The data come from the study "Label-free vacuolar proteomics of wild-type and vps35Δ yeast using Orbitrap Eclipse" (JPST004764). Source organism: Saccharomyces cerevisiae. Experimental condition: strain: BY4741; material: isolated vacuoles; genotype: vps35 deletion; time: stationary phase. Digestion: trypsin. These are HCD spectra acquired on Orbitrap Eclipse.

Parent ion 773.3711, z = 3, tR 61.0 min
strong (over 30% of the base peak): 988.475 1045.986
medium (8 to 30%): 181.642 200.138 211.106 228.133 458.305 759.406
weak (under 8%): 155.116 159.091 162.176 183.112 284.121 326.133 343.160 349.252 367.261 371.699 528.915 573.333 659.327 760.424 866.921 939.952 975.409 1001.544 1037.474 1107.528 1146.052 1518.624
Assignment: NLDPFNERTDDELWDALVR
Probability correct: 90%
Alternative assignments: nothing close
Mods: none
Chemical formula: C101H152N28O35
Precursor mass error: -2.6 ppm
Matched intensity: 79%
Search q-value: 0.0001
Protein match: Oligomycin resistance ATP-dependent permease YOR1 (YOR1, P53049)
Residues: 1307-1325
Protein's organism: Saccharomyces cerevisiae
Observed mass: 2317.091 Da
Interpreted peaks: {"988.475": "y16^2+", "1045.986": "y17^2+", "200.138": "a2", "228.133": "b2", "458.305": "y4", "211.106": "b2-NH3", "759.406": "y6", "343.160": "b3", "573.333": "y5", "326.133": "b3-NH3", "1001.544": "y8", "939.952": "y15^2+", "1037.474": "y17-NH3^2+", "159.091": "imm. W", "371.699": "y6-NH3^2+"}